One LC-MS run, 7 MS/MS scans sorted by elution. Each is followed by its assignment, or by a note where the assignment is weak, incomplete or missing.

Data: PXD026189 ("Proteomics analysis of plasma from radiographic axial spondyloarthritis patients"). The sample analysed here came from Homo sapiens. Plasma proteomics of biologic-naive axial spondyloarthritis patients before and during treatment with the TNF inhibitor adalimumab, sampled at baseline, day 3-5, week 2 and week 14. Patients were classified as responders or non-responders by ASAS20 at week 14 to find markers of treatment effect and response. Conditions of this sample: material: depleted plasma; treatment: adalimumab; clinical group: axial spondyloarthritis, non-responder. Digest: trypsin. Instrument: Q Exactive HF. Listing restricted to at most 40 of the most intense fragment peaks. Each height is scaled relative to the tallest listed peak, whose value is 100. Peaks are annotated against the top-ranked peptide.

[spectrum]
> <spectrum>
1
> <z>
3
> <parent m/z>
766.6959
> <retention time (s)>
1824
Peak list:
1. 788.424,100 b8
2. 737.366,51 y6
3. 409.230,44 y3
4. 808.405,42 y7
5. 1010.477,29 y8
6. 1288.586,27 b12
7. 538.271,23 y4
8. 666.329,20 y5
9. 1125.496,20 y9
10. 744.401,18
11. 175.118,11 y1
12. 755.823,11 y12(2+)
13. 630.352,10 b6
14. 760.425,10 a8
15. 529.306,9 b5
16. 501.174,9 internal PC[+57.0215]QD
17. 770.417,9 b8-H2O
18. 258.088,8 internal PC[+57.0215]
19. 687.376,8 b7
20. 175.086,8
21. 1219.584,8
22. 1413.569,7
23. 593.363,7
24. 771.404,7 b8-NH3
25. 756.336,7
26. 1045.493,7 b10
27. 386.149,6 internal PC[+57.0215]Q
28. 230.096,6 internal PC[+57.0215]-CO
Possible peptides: {"RATTVTGTPC[+57.0215]QDW[+15.9949]AAQEPHR": "90%"}
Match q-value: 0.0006

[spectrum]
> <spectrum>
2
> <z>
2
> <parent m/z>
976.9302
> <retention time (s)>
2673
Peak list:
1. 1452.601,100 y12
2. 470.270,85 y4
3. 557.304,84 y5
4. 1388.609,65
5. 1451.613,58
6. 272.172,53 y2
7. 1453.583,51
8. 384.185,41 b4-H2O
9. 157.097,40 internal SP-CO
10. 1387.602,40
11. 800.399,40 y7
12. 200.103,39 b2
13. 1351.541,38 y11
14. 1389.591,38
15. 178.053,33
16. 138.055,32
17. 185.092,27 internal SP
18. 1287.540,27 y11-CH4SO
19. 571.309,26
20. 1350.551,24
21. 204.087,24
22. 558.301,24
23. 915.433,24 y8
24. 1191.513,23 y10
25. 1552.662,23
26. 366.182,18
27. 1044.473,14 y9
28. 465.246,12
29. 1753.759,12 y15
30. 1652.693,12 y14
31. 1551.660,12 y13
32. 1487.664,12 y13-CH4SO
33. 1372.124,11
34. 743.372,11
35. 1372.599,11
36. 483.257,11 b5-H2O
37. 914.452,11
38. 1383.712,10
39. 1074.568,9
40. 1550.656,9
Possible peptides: {"AQTTVTC[+57.0215]M[+15.9949]EN[+0.9840]GWSPTPR": "99%"}
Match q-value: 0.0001

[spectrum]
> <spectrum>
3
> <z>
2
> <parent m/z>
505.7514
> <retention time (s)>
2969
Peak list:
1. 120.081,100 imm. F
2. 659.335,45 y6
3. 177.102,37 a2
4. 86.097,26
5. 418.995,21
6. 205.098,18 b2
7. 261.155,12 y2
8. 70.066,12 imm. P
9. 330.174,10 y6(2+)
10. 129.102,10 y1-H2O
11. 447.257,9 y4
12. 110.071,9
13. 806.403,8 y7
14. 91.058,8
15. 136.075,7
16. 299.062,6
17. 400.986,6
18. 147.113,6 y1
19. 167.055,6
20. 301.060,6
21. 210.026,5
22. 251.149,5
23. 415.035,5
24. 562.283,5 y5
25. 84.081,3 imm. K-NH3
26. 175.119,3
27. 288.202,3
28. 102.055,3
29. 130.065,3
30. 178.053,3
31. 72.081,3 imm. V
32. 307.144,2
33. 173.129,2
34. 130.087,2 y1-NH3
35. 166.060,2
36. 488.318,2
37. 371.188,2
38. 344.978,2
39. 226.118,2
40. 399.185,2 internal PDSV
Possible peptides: {"GFFPDSVNK": "99%"}
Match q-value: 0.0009

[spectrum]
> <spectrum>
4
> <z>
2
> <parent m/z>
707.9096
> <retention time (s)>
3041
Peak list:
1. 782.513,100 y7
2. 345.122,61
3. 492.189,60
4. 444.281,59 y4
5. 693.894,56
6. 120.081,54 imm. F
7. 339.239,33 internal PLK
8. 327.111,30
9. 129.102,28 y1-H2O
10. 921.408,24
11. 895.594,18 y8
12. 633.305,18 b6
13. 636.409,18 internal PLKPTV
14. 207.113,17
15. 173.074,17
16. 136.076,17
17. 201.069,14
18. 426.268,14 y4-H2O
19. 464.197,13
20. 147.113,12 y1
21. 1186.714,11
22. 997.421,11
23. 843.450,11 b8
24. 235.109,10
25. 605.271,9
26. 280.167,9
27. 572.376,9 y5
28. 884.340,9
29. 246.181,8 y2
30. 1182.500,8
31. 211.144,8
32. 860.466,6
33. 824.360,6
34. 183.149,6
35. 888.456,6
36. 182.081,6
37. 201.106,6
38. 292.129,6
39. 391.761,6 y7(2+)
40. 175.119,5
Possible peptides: {"M[+15.9949]VS[-18.0106]GFIPLKPTVK": "60%"}

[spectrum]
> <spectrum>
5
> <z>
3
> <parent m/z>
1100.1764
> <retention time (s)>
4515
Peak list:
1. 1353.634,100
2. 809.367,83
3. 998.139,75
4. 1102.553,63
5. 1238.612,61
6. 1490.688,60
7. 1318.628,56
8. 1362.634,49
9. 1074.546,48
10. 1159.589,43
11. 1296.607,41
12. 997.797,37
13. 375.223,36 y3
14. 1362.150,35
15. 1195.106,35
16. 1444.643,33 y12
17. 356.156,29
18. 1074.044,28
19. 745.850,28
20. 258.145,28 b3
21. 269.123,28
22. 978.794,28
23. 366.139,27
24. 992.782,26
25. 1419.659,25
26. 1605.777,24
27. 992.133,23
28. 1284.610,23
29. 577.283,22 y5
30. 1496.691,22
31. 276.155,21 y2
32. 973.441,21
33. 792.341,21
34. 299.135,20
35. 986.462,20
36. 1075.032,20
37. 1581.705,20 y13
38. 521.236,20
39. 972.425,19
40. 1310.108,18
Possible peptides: {"SLGPNSC[+57.0215]SANGP[+15.9949]GLYLIHGPNLYC[+57.0215]YSDVEK": "35%"}

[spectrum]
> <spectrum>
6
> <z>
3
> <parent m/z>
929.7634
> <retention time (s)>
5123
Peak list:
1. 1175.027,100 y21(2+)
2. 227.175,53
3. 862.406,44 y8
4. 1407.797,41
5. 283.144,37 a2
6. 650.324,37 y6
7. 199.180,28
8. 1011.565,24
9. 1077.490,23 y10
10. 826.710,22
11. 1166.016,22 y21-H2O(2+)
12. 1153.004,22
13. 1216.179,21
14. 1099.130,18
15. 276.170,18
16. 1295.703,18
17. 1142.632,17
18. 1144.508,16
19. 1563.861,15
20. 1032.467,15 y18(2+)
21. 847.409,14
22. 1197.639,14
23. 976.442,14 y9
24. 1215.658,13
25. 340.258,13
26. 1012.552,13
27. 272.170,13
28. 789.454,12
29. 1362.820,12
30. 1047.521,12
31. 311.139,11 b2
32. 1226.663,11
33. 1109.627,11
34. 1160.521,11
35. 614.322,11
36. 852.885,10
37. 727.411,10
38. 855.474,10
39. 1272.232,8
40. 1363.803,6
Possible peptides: {"YFKPGMPFDLMVFVTNPDGSPAYR plus a potassium ion in place of a proton (+37.956 Da), site not determined": "40%"}

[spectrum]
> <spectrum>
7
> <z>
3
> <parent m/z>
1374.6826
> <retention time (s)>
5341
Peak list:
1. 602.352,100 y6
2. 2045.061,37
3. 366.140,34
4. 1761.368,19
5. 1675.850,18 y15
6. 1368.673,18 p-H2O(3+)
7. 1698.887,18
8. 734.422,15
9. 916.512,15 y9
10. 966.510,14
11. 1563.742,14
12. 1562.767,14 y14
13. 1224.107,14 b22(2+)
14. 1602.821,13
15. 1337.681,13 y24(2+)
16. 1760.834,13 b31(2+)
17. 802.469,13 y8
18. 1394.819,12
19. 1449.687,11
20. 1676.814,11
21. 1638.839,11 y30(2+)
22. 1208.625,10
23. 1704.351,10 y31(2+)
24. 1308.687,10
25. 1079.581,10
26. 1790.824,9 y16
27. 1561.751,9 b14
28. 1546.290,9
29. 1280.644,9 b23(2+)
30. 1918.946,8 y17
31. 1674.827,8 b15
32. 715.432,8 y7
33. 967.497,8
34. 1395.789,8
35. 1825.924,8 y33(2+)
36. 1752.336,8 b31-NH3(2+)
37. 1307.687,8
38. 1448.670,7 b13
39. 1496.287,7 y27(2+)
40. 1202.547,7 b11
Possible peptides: {"NNNEKDMALTAFVLISLQ[+0.9840]EAKDIC[+57.0215]EEQ[+0.9840]VNSLPGSITK": "65%", "NNNEKDMALTAFVLISLQ[+0.9840]EAKDIC[+57.0215]EEQVN[+0.9840]SLPGSITK": "5%"}
The peaks do not settle the modification site.